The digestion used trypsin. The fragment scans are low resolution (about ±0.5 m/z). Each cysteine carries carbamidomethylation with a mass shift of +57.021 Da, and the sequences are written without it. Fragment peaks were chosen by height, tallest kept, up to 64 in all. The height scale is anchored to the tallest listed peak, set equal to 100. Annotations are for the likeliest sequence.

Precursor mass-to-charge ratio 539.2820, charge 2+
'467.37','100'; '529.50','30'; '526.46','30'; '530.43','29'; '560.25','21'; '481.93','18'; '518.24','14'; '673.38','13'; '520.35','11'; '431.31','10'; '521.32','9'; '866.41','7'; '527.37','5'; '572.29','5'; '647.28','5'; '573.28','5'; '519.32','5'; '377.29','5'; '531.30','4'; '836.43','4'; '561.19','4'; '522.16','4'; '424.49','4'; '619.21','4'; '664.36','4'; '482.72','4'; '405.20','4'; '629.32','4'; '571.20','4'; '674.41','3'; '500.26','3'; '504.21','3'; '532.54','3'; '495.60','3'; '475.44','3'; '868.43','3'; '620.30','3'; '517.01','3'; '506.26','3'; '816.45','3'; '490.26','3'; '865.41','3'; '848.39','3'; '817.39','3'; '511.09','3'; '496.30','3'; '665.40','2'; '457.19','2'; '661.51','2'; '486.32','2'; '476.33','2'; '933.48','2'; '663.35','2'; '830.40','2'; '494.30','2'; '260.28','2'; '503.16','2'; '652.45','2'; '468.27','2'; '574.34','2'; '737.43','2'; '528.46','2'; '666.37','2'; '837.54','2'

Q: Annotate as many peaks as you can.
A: {"260.28": "y2", "405.20": "b4", "431.31": "y4", "467.37": "y8++", "490.26": "a5", "500.26": "b5-H2O", "518.24": "b5", "519.32": "b5 iso1", "560.25": "y5", "561.19": "y5 iso1", "629.32": "b6-H2O", "647.28": "b6", "673.38": "y6", "674.41": "y6 iso1", "836.43": "y7", "837.54": "y7 iso1", "933.48": "y8"}

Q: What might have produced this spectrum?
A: SGPYLEGNLK
Estimated probability: 0.99